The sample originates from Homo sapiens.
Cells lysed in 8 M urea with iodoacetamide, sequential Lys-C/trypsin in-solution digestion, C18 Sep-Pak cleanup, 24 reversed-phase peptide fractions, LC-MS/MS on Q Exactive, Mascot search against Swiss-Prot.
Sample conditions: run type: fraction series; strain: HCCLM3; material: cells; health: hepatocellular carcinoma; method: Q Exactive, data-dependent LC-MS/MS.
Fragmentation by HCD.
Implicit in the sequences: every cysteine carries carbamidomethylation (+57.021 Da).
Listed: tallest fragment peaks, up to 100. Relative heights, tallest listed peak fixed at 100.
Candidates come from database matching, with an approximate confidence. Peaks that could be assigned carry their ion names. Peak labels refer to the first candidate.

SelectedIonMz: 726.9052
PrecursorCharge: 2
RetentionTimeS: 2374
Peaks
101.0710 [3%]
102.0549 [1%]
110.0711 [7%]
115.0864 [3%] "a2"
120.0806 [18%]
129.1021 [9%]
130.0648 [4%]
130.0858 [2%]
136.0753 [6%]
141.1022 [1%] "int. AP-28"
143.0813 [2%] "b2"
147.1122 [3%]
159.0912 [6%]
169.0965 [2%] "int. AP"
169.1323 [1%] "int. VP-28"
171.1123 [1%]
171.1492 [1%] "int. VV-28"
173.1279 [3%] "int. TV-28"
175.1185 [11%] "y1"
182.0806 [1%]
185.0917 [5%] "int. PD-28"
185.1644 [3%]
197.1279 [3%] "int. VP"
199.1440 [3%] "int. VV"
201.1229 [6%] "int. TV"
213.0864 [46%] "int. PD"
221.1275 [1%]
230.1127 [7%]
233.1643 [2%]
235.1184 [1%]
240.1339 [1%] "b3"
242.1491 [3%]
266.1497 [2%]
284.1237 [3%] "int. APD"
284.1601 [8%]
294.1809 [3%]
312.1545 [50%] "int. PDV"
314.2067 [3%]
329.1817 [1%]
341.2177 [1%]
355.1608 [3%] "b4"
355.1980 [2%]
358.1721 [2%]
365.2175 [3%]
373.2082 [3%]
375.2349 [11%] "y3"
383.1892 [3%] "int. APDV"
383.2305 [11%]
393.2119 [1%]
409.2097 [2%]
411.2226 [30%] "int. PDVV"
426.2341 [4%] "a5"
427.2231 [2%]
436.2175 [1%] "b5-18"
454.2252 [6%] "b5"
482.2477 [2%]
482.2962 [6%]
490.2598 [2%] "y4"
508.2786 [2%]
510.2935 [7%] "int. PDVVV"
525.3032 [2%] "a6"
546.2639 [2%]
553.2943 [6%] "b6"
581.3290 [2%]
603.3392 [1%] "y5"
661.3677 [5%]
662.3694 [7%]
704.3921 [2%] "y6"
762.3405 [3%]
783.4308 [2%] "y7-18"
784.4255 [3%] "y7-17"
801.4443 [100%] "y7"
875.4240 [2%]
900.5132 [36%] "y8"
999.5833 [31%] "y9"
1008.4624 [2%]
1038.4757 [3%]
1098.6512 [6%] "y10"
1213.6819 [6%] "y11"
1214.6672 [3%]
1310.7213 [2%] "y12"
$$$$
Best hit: AAPDVVVPTLDTVR
Confidence: almost certain
Modified residues: none | Theoretical neutral mass: 1451.7984 Da | Error: -1.8 ppm | Share of listed intensity explained: 72% | Bond coverage: 11 of 13 | Protein match: Cytoplasmic dynein 1 heavy chain 1 (DYNC1H1, Q14204) | Position in protein: 2563-2576 | Species: Homo sapiens | Precursor neutral mass: 1451.796 Da